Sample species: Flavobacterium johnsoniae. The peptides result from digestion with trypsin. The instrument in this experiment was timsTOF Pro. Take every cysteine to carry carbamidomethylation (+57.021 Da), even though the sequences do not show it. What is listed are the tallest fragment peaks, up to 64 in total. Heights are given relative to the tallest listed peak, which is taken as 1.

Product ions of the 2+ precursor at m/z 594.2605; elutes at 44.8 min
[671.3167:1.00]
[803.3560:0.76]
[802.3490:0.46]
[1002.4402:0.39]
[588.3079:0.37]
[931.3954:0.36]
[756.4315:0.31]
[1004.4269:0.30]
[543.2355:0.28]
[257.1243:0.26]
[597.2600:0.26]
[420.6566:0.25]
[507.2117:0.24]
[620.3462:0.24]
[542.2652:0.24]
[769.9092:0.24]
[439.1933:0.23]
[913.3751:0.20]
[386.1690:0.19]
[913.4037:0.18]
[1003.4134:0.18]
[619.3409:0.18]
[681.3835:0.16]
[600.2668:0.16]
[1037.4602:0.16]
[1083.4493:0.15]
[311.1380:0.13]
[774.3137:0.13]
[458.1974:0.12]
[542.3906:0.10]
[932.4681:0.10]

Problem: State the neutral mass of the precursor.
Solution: 1186.506 Da; that is (m/z − 1.00728) times 2.

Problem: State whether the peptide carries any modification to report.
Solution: None to report.

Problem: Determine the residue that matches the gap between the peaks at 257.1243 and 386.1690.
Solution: Measured gap 129.0447 versus residue mass 129.0426: a match to glutamate (E).

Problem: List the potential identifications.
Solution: NAAEMADFYR
Confidence: 0.99

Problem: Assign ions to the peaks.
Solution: 257.12: b3; 386.17: b4; 600.27: y4; 671.32: y5; 802.35: y6; 913.38: y7-H2O; 931.40: y7; 1002.44: y8

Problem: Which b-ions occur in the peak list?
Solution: b3 and b4.

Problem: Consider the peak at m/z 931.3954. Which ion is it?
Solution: The signal at m/z 931.3954 corresponds to y7, namely the last 7 residues (EMADFYR), charge 1+.